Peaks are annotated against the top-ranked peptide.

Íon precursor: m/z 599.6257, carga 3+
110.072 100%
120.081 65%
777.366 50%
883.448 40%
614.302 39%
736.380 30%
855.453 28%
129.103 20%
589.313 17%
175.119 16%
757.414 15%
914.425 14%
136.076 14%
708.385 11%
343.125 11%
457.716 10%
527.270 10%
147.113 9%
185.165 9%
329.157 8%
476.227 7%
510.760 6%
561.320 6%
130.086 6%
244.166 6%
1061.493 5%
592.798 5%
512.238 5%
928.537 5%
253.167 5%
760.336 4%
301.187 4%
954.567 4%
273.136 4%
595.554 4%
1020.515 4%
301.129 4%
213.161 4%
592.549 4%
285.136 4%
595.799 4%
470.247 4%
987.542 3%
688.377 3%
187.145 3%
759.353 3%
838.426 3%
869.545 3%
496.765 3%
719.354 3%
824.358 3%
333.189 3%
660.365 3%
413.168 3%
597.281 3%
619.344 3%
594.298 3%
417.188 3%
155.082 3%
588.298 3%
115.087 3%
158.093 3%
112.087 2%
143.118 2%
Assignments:
175.119 y1 +R
333.189 y3 +GT
470.247 y4 +H
527.270 y5 +G
614.302 y6 +S
777.366 y7 +Y
914.425 y8 +H
457.716 y8²⁺
1061.493 y9 +F
329.157 b3 +RGD
476.227 b4 +F
589.313 b5 +L
736.380 b6 +F
883.448 b7 +F
1020.515 b8 +H
510.760 b8²⁺
158.093 y1-NH3
597.281 y6-NH3
759.353 y7-H2O
760.336 y7-NH3
719.354 b6-NH3
708.385 a6
855.453 a7
273.136 int HY-CO
285.136 int FH
301.129 int HY
110.072 imm H
112.087 imm R-NH3
120.081 imm F
136.076 imm Y
ID: RGDFLFFHYSGHGTR
Match confidence: 0.99
PTMs: none
Elemental formula: C83H113N25O21
Calculated mass: 1795.8543 Da
Precursor error: +0.5 ppm
Intensity explained: 75%
Bond coverage: 11 of 14
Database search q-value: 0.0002
Observed mass: 1795.855 Da
Stretches of unproven order: R1-D3, G13-T14

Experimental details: Sampled organism(s): Triticum aestivum. Experimental condition: material: protoplasts; genotype: transient expression of TaSGT1-GFP; treatment: bait TaSGT1-GFP; time: 16 h after transfection; extract: immunoprecipitation eluate. Enzyme used for proteolysis: trypsin. Precursors were fragmented using HCD.